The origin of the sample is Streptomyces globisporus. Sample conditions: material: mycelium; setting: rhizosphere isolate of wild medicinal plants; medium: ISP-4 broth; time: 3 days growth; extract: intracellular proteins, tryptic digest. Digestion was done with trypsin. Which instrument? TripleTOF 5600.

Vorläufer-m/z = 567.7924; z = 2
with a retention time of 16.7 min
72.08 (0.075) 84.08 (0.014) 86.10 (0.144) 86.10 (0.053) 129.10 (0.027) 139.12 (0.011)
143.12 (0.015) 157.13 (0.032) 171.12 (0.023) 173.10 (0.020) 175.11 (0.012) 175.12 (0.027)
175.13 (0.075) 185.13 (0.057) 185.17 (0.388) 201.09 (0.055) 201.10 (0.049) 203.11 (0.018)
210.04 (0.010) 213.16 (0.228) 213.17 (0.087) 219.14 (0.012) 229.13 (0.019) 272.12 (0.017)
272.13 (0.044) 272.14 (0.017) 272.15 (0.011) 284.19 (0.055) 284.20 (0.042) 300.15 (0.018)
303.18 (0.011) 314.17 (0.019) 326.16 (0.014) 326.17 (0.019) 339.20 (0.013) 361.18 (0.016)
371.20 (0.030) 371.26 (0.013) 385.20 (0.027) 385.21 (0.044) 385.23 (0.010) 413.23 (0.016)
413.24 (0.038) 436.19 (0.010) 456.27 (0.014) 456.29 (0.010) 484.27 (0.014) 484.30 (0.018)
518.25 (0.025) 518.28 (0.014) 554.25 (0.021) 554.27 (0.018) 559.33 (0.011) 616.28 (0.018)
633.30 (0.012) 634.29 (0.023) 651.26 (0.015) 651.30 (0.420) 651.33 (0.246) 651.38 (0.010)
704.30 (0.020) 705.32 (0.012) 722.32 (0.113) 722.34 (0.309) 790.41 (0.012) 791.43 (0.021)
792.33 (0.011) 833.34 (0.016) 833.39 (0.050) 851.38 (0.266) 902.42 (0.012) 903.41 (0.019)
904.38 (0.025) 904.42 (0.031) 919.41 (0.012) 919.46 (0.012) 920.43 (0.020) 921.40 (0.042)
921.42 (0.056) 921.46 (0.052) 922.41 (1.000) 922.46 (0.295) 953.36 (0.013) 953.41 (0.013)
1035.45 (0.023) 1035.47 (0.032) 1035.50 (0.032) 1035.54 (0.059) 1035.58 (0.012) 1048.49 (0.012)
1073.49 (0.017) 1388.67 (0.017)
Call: VLAEAPTYDR
Est. probability: 99%
Modified residues: none; Molecular formula: C50H79N13O17; Monoisotopic mass: 1133.5717 Da; Matched intensity: 60%; Backbone bonds with an ion: 7 of 9; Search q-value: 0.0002; Observed mass: 1133.570 Da
Labelled peaks:
* 175.12 = y1
* 554.25 = y4
* 651.30 = y5
* 326.16 = y5(2+)
* 722.34 = y6
* 851.38 = y7
* 922.41 = y8
* 1035.50 = y9
* 518.25 = y9(2+)
* 213.16 = b2
* 284.19 = b3
* 413.24 = b4
* 484.27 = b5
* 272.14 = y2-18
* 436.19 = y3-17
* 633.30 = y5-18
* 634.29 = y5-17
* 705.32 = y6-17
* 833.39 = y7-18
* 904.42 = y8-18
* 185.17 = a2
* 456.27 = a5
* 201.09 = internal AE
* 314.17 = internal LAE
* 72.08 = Imm-V
* 86.10 = Imm-L/I